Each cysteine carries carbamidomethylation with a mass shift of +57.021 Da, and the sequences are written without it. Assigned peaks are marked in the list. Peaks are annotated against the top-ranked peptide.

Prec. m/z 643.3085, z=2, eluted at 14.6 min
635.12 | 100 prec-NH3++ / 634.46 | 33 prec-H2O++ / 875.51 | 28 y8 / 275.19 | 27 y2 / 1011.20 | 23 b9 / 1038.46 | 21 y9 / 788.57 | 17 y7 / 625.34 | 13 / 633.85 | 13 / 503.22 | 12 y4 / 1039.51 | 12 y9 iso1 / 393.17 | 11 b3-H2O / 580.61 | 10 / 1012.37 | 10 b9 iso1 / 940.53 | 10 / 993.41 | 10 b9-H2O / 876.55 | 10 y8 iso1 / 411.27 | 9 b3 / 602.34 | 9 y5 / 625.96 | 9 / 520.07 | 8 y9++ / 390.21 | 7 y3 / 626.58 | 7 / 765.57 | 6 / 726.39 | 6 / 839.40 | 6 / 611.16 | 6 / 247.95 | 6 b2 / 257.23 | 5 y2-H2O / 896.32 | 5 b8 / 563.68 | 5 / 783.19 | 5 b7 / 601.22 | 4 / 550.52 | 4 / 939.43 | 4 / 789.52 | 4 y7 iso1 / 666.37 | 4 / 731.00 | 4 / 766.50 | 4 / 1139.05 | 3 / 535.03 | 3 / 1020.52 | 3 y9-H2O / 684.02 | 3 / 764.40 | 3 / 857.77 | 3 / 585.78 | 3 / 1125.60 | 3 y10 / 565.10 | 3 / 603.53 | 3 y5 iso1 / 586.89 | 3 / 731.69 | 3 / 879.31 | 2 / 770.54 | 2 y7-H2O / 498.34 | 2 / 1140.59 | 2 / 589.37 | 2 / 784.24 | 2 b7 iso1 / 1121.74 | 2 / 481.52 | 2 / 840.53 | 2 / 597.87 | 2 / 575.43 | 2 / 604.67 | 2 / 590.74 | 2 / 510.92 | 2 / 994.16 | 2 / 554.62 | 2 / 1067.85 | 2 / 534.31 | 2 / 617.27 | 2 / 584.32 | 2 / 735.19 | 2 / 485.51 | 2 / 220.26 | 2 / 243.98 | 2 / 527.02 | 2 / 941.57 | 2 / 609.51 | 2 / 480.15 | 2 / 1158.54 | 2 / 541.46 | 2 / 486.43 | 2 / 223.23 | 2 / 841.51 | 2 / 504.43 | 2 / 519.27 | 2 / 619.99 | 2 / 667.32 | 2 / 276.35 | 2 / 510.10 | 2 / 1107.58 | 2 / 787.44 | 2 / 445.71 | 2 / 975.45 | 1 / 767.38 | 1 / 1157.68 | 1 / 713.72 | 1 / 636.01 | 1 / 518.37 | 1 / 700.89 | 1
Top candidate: CSYSGEVLDKK 99%
PTMs: only the fixed ones
Molecular formula: C54H88N14O20S
Backbone bonds with an ion: 8 of 10
Measured neutral mass: 1284.602 Da
Order taken from the database: G5-E6

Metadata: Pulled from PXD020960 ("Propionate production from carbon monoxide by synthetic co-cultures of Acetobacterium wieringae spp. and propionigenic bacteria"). Species listed for the study: Acetobacterium wieringae and Anaerotignum neopropionicum DSM 3847. Sample details: strain: Acetobacterium wieringae strain JM + Anaerotignum neopropionicum DSM 3847; material: cell pellet; treatment: carbon monoxide with 20 mM acetate; medium: basal medium with 1 mM formate, 0.1 g/L yeast extract, 20 mM acetate, CO/N2/CO2 (50:30:20) headspace; time: day 4; extract: SDS lysate, in-gel trypsin digest; fraction: gel slice 1. For digestion, trypsin was used. Note that the data were acquired on LTQ Orbitrap with CID fragmentation. Fragments were measured at unit resolution, so match them within 0.5 m/z.